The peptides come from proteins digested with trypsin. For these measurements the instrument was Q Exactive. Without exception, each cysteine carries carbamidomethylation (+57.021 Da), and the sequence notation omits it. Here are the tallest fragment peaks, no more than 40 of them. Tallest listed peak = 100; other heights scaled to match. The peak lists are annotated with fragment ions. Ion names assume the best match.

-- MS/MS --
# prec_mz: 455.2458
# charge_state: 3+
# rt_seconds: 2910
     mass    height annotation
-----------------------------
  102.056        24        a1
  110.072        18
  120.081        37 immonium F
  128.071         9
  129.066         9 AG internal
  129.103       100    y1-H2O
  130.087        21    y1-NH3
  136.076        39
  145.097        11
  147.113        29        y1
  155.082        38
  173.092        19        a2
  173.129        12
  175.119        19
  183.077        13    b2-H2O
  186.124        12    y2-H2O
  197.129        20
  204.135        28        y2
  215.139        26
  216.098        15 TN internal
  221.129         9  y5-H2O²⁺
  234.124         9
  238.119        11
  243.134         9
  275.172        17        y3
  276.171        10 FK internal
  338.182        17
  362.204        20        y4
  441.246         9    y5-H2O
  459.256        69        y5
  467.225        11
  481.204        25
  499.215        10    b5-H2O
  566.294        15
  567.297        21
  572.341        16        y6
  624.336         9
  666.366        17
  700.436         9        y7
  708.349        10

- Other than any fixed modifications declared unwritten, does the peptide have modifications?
  No, none.

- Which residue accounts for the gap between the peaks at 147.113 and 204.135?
  The gap is 57.022, which matches glycine (G), residue mass 57.021.

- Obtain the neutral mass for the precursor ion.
  1362.716 Da, obtained as 3 × (m/z − 1.00728).

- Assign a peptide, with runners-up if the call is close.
  EATNTFKLPSAGK (99%)

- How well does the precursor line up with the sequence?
  The deviation from the calculated m/z of 455.2454 is +0.9 ppm.

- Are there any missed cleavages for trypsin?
  Missed sites: 1, after K7.

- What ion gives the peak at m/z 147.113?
  Identity of m/z 147.113: y1 - the last residue (K), charge 1+.